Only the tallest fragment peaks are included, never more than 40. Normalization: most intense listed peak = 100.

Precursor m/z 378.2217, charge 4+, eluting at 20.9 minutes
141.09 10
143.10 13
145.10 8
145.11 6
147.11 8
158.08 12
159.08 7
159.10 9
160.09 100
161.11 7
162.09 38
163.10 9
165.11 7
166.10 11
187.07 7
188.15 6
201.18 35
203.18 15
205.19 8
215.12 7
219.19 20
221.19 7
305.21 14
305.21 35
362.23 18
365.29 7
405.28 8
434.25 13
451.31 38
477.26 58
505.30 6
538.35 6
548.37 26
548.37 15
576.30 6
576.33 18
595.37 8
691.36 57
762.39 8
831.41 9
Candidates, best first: {"(+304.21)-GDVDASLPK(+304.21)": "very strong"}
Modified residues: an iTRAQ 8-plex tag on the N-terminus and an iTRAQ 8-plex tag on K9
Chemical formula: C52[13C]14H112N16[15N]2O21
Calculated mass: 1508.8660 Da
Mass error: -5.5 ppm
Backbone bonds with an ion: 7 of 8
Source protein: AHNAK nucleoprotein (Ahnak, E9Q616)
Protein positions: 4179-4187
Species: Mus musculus
Stretches of unproven order: S6-L7
Identified fragments:
141.09 10 ?
143.10 13 ?
145.10 8 ?
145.11 6 ?
147.11 8 ?
158.08 12 ?
159.08 7 ?
159.10 9 ?
160.09 100 ?
161.11 7 ?
162.09 38 ?
163.10 9 ?
165.11 7 ?
166.10 11 ?
187.07 7 ?
188.15 6 ?
201.18 35 ?
203.18 15 ?
205.19 8 ?
215.12 7 ?
219.19 20 ?
221.19 7 ?
305.21 14 ?
305.21 35 cleaved tag
362.23 18 b1
365.29 7 ?
405.28 8 ?
434.25 13 ?
451.31 38 y1
477.26 58 b2
505.30 6 ?
538.35 6 ?
548.37 26 ?
548.37 15 y2
576.30 6 ?
576.33 18 b3
595.37 8 ?
691.36 57 b4
762.39 8 b5
831.41 9 b6-H2O

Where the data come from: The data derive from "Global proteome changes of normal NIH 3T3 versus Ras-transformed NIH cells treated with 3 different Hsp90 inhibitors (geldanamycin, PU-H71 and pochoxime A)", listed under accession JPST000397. Sample species: Mus musculus. Sample details: material: cultured fibroblast cells; time: 24 h treatment; medium: DMEM with 10% fetal bovine serum; mixed in run: normal NIH-3T3 and Ras-transformed NIH-3T3 cells treated with vehicle (DMSO), geldanamycin, PU-H71 or pochoxime A. Enzyme: trypsin. Which instrument? TripleTOF 5600.